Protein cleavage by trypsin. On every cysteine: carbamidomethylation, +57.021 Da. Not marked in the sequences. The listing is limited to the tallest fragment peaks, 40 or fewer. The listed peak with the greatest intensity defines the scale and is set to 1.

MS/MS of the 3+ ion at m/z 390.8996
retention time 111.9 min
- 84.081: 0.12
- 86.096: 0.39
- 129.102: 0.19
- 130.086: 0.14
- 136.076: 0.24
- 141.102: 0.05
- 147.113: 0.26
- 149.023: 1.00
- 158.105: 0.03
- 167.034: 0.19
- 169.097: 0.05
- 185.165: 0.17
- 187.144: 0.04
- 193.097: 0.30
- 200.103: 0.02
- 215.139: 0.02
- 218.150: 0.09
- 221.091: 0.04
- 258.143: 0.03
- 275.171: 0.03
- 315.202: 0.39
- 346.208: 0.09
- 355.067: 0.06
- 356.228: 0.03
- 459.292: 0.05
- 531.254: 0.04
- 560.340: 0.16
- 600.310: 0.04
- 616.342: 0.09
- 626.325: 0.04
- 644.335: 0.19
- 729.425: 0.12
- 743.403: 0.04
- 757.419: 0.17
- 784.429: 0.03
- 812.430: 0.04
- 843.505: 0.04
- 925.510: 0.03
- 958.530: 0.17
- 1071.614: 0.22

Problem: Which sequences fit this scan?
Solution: VIDRGTTIPAK [0.99]

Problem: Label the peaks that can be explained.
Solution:
147.113: y1
218.150: y2
315.202: y3
158.105: y3^2
843.505: y8
958.530: y9
1071.614: y10
743.403: b7
129.102: y1-H2O
130.086: y1-NH3
185.165: a2
84.081: Imm-K-NH3
86.096: Imm-L/I

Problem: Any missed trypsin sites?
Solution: 1, located after R4.

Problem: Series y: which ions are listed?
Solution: y1, y2, y3, y8, y9 and y10.

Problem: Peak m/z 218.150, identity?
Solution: mz=218.150; ion=y2; description=the last 2 residues (AK), charge 1+